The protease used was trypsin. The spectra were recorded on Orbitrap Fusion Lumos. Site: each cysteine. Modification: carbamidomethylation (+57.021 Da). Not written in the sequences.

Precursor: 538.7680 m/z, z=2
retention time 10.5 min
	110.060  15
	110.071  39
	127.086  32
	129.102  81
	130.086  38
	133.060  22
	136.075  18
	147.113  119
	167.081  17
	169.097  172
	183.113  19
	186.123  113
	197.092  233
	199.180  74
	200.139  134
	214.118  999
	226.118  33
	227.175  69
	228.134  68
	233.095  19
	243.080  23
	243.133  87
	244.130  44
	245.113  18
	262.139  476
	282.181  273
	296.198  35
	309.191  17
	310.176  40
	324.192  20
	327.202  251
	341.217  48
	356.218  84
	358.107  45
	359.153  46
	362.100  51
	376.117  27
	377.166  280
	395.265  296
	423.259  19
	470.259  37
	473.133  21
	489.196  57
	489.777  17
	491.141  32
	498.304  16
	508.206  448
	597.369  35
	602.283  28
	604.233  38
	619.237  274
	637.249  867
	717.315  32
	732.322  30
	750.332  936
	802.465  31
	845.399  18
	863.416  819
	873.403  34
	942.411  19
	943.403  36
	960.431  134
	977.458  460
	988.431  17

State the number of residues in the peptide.
Residue count: 9.

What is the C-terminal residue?
Lysine [K].

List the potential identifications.
VNLLEMDDK
Certainty: 99%
Next best: none in contention

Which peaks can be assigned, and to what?
y1-H2O (129.102) | y1-NH3 (130.086) | y1 (147.113) | a2 (186.123) | b2-NH3 (197.092) | internal-LL-CO (199.180) | internal-NL-CO (200.139) | b2 (214.118) | internal-LL (227.175) | internal-NL (228.134) | internal-LE (243.133) | y2-H2O (244.130) | y2-NH3 (245.113) | y2 (262.139) | b3-H2O (309.191) | b3-NH3 (310.176) | b3 (327.202) | internal-NLL (341.217) | internal-LLE (356.218) | internal-EMD-H2O (358.107) | y3-H2O (359.153) | internal-MDD (362.100) | internal-EMD (376.117) | y3 (377.166) | b4-NH3 (423.259) | internal-NLLE (470.259) | internal-EMDD (491.141) | y4 (508.206) | y5-H2O (619.237) | y5 (637.249) | y6-H2O (732.322) | y6 (750.332) | y7-H2O (845.399) | y7 (863.416) | y8-NH3 (960.431) | y8 (977.458)

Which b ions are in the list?
b2 and b3.

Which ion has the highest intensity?
The peak at m/z 214.118 is the ion b2, which here means the first 2 residues (VN), charge 1+.

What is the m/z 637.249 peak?
The peak at m/z 637.249 is the ion y5, which here means the last 5 residues (EMDDK), charge 1+.

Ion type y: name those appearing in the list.
y1, y2, y3, y4, y5, y6, y7 and y8.